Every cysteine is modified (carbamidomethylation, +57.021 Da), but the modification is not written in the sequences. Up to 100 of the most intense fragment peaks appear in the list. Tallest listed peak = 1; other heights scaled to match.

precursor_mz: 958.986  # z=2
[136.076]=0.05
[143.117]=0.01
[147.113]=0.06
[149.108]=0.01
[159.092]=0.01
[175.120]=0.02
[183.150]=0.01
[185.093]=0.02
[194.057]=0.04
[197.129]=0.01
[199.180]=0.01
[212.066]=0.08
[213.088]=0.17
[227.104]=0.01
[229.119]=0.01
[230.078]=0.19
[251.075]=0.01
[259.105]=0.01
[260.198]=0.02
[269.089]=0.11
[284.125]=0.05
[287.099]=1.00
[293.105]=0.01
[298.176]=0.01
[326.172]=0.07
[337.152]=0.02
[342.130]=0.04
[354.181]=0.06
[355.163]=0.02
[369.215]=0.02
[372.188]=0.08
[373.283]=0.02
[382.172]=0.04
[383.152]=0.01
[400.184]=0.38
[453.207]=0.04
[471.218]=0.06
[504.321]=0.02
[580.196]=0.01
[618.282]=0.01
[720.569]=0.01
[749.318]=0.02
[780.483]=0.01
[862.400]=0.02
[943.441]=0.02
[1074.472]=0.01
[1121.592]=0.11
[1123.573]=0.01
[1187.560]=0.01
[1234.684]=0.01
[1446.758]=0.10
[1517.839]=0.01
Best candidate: [Formyl]-SNGLAPDLPEDLYMLIK - 85%
Formula: C86H137N19O28S; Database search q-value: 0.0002; From protein: Small ribosomal subunit protein uS15 N-terminal domain-containing protein (SMACR_00420, A0A8S8ZUF8); Position in protein: 77-93; Order taken from the database: S1-N2, P6-D7, P9-Y13
Peak labels:
m/z 136.08: immonium Y
m/z 147.11: y1
m/z 185.09: int. PD-CO
m/z 212.07: b2-H2O
m/z 213.09: int. PD
m/z 227.10: int. PE
m/z 229.12: int. DL
m/z 230.08: b2
m/z 259.11: a3
m/z 260.20: y2
m/z 269.09: b3-H2O
m/z 284.13: int. APD
m/z 287.10: b3
m/z 326.17: int. PDL
m/z 342.13: int. PED
m/z 372.19: a4
m/z 373.28: y3
m/z 382.17: b4-H2O
m/z 383.15: b4-NH3
m/z 400.18: b4
m/z 453.21: b5-H2O
m/z 471.22: b5
m/z 504.32: y4
m/z 618.28: int. PEDLY
m/z 749.32: int. PEDLYM
m/z 1121.59: y9
m/z 1234.68: y10
m/z 1446.76: y12

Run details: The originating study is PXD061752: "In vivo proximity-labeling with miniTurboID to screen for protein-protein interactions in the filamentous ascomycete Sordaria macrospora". The sample material stems from Sordaria macrospora. Conditions of this sample: material: mycelium, biotin affinity-enriched proteins; medium: Biomalt maize medium. enzyme=trypsin. Recorded on Q Exactive HF. The peak lists were processed by MaxQuant, which moves fragments of known charge to their 1+ m/z.